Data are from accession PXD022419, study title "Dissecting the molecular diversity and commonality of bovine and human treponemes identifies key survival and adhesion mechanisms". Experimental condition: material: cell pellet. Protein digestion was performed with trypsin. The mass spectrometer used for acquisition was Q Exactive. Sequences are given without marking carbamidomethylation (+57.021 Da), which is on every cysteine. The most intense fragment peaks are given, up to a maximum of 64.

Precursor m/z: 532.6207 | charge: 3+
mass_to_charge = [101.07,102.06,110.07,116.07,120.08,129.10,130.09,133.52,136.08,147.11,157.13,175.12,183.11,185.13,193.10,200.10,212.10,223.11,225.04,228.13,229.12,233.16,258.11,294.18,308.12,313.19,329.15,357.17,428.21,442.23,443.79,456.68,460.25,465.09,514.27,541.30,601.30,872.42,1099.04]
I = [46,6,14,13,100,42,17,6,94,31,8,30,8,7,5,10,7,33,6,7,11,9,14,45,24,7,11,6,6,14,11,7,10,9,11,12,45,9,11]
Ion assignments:
y1 +K 147.11
y2 +F 294.18
y4 +GY 514.27
y5 +S 601.30
b2 +LA 185.13
b3 +Q 313.19
b4 +E 442.23
b5 +V 541.30
y1-18 129.10
y1-17 130.09
a2 157.13
internal-AQ 200.10
internal-VQ 228.13
internal-EV 229.12
internal-QE 258.11
internal-SGY 308.12
internal-AQE 329.15
internal-AQEV 428.21
immonium Q 101.07
immonium E 102.06
immonium F 120.08
immonium Y 136.08
Peptide matches:
* LAQEVVQQVSGYFK, 99%
PTMs: none | Chemical formula: C73H114N18O22 | Error: +3.0 ppm | Precursor neutral mass: 1594.840 Da | Residues whose order the peaks leave open: L1-A2, V6-V9, G11-Y12